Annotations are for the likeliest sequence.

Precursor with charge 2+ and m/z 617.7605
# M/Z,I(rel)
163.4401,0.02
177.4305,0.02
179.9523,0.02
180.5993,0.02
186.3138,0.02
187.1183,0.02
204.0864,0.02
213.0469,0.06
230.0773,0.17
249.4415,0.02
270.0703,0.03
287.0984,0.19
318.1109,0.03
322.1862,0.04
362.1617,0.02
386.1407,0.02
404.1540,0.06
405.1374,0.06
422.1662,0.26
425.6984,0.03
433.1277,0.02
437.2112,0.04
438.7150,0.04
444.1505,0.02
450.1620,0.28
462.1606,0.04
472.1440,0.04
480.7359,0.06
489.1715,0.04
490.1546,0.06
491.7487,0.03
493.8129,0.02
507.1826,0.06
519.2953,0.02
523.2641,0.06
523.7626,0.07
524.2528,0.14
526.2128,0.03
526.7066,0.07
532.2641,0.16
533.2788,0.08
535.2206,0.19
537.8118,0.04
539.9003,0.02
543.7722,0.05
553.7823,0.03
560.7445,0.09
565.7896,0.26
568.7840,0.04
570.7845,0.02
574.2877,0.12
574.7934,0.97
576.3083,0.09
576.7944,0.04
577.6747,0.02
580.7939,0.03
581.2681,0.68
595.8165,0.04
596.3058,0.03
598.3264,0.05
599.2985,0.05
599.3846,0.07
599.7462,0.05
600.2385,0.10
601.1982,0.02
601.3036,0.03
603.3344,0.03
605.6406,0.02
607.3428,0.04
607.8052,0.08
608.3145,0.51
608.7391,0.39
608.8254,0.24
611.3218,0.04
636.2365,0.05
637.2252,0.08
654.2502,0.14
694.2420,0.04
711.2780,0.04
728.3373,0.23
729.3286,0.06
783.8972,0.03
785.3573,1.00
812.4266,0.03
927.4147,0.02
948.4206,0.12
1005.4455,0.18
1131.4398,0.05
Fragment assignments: b2 at 230.0773, b3-NH3 at 270.0703, b3 at 287.0984, y2 at 322.1862, a4 at 422.1662, y3 at 437.2112, b4 at 450.1620, b5-H2O at 489.1715, b5-NH3 at 490.1546, b5 at 507.1826, y4 at 524.2528, b10-H2O^2 at 526.2128, b10-NH3^2 at 526.7066, b10^2 at 535.2206, y10^2 at 560.7445, y5 at 581.2681, b6-H2O at 636.2365, b6-NH3 at 637.2252, b6 at 654.2502, b7-NH3 at 694.2420, b7 at 711.2780, y6 at 728.3373, y7 at 785.3573, y8 at 948.4206, y9 at 1005.4455
Candidate: NDGYGFGSDRF, confident
Modifications: none
Monoisotopic mass: 1233.5051 Da
Precursor mass error: +1.1 ppm
Intensity explained: 47%
Bond coverage: 10 of 10
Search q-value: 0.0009
Measured neutral mass: 1233.506 Da
Order not shown by the fragments: none

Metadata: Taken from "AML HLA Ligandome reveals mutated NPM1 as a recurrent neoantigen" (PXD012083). The origin of the sample is Homo sapiens. Sample conditions: material: peripheral blood mononuclear cells; clinical group: acute myeloid leukemia; extract: HLA-bound peptides (immunoprecipitation). Sample preparation did not include digestion with a protease. The data were collected using CID fragmentation.